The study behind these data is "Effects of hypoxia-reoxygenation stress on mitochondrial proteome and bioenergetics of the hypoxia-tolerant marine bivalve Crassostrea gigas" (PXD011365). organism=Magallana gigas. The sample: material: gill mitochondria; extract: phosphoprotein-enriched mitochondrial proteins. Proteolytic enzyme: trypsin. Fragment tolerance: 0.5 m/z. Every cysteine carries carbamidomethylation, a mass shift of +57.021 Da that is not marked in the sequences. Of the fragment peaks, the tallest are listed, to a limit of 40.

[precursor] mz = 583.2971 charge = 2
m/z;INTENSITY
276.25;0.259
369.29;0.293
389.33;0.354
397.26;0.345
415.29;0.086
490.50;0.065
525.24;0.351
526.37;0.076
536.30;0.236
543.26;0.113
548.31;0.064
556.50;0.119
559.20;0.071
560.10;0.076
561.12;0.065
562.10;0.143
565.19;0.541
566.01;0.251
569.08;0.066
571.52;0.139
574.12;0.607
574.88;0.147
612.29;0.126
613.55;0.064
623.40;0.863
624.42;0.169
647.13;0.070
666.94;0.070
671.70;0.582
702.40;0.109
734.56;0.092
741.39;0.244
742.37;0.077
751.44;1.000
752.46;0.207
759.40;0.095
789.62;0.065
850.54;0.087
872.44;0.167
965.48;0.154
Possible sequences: {"EADVQSFLTR": "very strong"}
Theoretical neutral mass: 1164.5775 Da | Precursor error: +1.8 ppm | Cleavages seen: 7 of 9 | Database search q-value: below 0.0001 | Precursor neutral mass: 1164.580 Da | Order taken from the database: E1-A2, T9-R10
Assignments: y6 at 751.44 | y5 at 623.40 | precursor-H2O^2 at 574.12 | y3 at 389.33 | b5-H2O at 525.24 | b4-H2O at 397.26 | y2 at 276.25 | y4 at 536.30 | y6+i at 752.46 | y5+i at 624.42 | b8-H2O at 872.44 | y8 at 965.48 | b6-H2O at 612.29 | b5 at 543.26 | b7-H2O at 759.40 | y7 at 850.54 | b4 at 415.29